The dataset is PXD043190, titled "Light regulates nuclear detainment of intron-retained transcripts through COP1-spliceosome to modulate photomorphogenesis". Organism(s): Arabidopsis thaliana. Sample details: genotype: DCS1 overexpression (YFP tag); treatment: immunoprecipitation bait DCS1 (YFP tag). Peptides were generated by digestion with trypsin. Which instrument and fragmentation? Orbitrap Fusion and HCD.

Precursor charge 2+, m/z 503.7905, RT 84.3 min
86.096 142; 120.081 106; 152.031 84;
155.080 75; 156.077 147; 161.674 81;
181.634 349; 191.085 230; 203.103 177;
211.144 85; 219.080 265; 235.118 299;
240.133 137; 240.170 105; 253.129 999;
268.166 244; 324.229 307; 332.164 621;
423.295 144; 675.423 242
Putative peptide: M(ox)AIPLLVPH, 99%
Modified residues: oxidation on M1; Molecular formula: C47H79N11O11S; Theoretical neutral mass: 1005.5681 Da; Precursor error: -1.7 ppm; Bonds covered: 4 of 8; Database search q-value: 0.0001; Peptide ends: one end was not made by the enzyme; Residues the ladder does not order: M1-A2, P4-V7
Assigned peaks: [(86.096, "imm L/I"), (155.080, "b_2-CH4SO"), (156.077, "y_1"), (191.085, "a_2"), (211.144, "internal IP"), (219.080, "b_2"), (235.118, "y_2-H2O"), (253.129, "y_2"), (268.166, "b_3-CH4SO"), (324.229, "internal IPL"), (332.164, "b_3"), (423.295, "internal PLLV"), (675.423, "y_6")]